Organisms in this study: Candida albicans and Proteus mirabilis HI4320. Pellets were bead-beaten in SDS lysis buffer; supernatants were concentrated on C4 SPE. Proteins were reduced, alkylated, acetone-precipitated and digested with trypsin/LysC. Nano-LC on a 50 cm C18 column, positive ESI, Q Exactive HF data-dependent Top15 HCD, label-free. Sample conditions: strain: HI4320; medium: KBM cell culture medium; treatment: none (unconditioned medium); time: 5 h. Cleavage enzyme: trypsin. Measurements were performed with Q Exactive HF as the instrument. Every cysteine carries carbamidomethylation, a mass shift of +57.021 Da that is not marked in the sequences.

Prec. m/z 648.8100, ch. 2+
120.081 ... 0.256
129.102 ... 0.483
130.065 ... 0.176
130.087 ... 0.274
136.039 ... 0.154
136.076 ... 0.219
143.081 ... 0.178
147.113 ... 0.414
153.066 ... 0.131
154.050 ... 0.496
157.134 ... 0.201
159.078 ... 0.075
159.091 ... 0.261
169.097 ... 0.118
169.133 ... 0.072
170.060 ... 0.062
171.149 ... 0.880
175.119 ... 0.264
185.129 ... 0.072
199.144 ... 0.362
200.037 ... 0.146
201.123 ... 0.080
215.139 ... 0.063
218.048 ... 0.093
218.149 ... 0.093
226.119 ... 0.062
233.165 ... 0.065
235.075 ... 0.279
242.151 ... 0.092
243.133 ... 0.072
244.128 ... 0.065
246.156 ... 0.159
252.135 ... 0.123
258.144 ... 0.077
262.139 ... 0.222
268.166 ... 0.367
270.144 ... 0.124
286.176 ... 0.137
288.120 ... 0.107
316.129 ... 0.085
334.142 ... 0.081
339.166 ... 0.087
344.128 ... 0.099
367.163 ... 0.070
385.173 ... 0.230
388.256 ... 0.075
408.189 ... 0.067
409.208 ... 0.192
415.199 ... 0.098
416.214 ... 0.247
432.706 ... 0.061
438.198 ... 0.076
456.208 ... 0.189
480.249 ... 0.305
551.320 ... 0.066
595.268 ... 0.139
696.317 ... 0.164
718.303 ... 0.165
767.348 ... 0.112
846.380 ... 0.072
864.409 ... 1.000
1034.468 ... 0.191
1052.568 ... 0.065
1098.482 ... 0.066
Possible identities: {"VVSM[Oxidation]PATDAFDK": 0.99}
Mods: oxidation on M4
Molecular formula: C56H89N13O20S
Calculated monoisotopic mass: 1295.6068 Da
Mass error: -1.0 ppm
Intensity explained: 59%
Bonds covered: 10 of 11
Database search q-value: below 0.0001
From protein: Transketolase (tktA, B4EUH6)
Location: 580-591
Neutral mass: 1295.605 Da
Ion assignments:
y8 864.409
a2 171.149
y1-H2O 129.102
y1 147.113
b3-H2O 268.166
b2 199.144
y4 480.249
int SM[Oxidation] 235.075
y1-NH3 130.087
Imm-F 120.081
int PATD 385.173
y2 262.139
y3 409.208
int PATDA 456.208
y6 696.317
y5 595.268
b3 286.176
int PAT 270.144
int PAT-H2O 252.135
int PA 169.097
y7 767.348
int ATD 288.120
b4-H2O 415.199
int VSM[Oxidation] 334.142
y10 1098.482
y2-H2O 244.128
y8^2 432.706